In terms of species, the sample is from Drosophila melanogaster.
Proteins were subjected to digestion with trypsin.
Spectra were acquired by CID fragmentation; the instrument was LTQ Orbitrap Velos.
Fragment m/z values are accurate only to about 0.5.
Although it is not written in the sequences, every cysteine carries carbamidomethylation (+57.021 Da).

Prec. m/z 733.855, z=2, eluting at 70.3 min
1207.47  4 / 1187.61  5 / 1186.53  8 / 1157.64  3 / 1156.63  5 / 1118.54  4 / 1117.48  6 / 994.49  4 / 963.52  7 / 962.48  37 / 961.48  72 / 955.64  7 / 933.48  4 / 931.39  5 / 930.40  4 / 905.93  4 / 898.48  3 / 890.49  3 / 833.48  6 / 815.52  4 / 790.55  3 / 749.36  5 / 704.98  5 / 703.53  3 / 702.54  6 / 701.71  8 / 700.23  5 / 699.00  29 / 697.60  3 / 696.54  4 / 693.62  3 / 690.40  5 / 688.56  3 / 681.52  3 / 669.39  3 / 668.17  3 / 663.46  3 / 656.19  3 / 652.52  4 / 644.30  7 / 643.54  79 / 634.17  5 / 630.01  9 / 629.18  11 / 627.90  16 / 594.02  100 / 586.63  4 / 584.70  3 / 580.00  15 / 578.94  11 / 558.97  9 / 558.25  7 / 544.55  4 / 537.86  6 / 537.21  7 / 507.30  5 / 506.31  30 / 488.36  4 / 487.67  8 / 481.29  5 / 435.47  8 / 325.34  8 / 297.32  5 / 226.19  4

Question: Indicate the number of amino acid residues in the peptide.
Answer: 13 residues in total.

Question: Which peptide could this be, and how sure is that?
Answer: LVHWCHGAPGAVY - 99%

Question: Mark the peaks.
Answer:
* 506.31 = y5
* 931.39 = y9
* 1117.48 = y10
* 627.90 = y11++
* 833.48 = b6
* 890.49 = b7
* 961.48 = b8
* 1186.53 = b11
* 594.02 = b11++
* 643.54 = b12++
* 488.36 = y5-H2O
* 933.48 = a8
* 507.30 = y5 iso1
* 962.48 = b8 iso1
* 1118.54 = y10 iso1
* 1187.61 = b11 iso1

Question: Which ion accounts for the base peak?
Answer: m/z 594.02, ion b11++, the first 11 residues (LVHWCHGAPGA), charge 2+.

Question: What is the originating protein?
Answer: LanC-like protein 3 homolog (CG2061, Q9Y0Y7), residues 289 to 301.